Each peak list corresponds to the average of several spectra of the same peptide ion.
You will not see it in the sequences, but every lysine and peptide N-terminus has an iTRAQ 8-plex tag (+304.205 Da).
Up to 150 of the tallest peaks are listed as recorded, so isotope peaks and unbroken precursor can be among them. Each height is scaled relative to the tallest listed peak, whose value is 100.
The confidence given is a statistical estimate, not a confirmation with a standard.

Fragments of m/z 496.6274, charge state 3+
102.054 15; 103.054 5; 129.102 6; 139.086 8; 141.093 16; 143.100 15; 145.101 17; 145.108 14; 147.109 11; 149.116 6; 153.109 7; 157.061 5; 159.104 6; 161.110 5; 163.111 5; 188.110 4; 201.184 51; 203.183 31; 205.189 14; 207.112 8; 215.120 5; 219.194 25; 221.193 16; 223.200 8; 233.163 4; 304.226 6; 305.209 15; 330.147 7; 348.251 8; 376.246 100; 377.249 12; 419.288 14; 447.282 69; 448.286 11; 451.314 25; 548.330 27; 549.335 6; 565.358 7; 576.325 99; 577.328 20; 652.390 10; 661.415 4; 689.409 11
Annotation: 451.314 y1; 565.358 y2; 652.390 y3; 376.246 b1; 447.282 b2; 576.325 b3; 689.409 b4; 348.251 a1; 419.288 a2; 548.330 a3; 661.415 a4; 102.054 imm(E); 305.209 tag ion; 377.249 b1+i; 448.286 b2+i; 549.335 a3+i; 577.328 b3+i
Hits:
1. AAEIFSNK, 99%
Molecular formula: C53[13C]14H110N16[15N]2O19 | Theoretical neutral mass: 1486.8605 Da | Matched intensity: 60% | Protein match: Glutamine synthetase, chloroplastic/mitochondrial (GLN2, Q43127) | Position in protein: 168-175 | Protein's organism: Arabidopsis thaliana

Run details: Derived from Arabidopsis thaliana. The experiment used HCD for fragmentation.